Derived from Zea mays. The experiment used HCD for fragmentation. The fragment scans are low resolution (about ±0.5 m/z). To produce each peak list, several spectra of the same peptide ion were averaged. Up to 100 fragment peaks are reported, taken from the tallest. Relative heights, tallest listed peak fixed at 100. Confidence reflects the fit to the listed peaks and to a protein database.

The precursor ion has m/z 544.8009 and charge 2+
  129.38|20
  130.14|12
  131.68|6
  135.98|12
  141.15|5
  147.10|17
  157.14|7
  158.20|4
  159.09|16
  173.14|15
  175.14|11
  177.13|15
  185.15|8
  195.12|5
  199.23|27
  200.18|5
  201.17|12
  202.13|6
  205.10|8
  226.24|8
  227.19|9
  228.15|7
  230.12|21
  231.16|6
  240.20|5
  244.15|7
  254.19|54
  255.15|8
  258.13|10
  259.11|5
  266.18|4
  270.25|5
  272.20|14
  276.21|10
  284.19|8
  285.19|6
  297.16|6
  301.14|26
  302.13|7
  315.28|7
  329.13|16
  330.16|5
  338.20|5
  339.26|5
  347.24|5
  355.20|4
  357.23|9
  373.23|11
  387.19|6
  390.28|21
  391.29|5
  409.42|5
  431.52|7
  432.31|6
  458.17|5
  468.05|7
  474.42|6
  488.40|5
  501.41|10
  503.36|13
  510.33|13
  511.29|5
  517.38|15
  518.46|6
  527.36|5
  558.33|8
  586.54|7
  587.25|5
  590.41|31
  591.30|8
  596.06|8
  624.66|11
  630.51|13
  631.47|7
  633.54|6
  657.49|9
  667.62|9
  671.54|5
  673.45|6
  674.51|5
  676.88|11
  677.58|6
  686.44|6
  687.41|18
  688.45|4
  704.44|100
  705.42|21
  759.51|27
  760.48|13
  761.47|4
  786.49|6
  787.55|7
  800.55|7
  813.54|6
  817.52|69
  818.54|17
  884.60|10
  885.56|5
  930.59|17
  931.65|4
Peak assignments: 141.15 is b2-H2O, 147.10 is y1, 159.09 is b2, 244.15 is a3, 254.19 is b3-H2O, 272.20 is b3, 276.21 is y2, 357.23 is a4, 373.23 is y3-NH3, 390.28 is y3, 391.29 is y3 isotope, 503.36 is y4, 590.41 is y5, 591.30 is y5 isotope, 686.44 is y6-H2O, 687.41 is y6-NH3, 688.45 is y6-NH3 isotope, 704.44 is y6, 705.42 is y6 isotope, 813.54 is b8, 817.52 is y7, 818.54 is y7 isotope, 930.59 is y8, 931.65 is y8 isotope
Assignment: ASLINSLNEK [99%]
Formula: C46H81N13O17 | Share of listed intensity explained: 42% | Cleavages seen: 8 of 9 | Residues the ladder does not order: A1-S2